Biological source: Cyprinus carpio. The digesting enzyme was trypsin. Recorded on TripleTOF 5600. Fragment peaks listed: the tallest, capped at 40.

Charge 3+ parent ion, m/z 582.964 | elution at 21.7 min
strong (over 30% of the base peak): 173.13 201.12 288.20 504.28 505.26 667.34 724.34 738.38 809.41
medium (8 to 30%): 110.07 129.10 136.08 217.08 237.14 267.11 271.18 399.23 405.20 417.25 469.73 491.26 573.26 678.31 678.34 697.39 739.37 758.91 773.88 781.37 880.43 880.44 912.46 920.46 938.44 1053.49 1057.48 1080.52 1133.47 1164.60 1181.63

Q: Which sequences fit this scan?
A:
1) SLVHEKDEAAYSEIR, 99%

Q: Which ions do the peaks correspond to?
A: {"110.07": "H immonium", "136.08": "Y immonium", "173.13": "a(2)", "201.12": "b(2)", "267.11": "internal HE", "288.20": "y(2)", "399.23": "y(3)-H2O", "417.25": "y(3)", "469.73": "b(8)++", "504.28": "y(4)", "505.26": "b(9)++", "667.34": "y(5)", "724.34": "y(12)++", "738.38": "y(6)", "773.88": "y(13)++", "809.41": "b(7)", "920.46": "b(8)-H2O", "1053.49": "y(9)", "1080.52": "b(10)"}

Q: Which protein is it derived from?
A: Proteasome activator complex subunit 2 (A0A8C2GZX4), residues 194 to 208 (not unique: other genes encoding it, 2).

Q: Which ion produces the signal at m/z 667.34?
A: Peak at m/z 667.34, assigned y(5): the last 5 residues (YSEIR), charge 1+.

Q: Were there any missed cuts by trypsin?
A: 1 in total, after K6.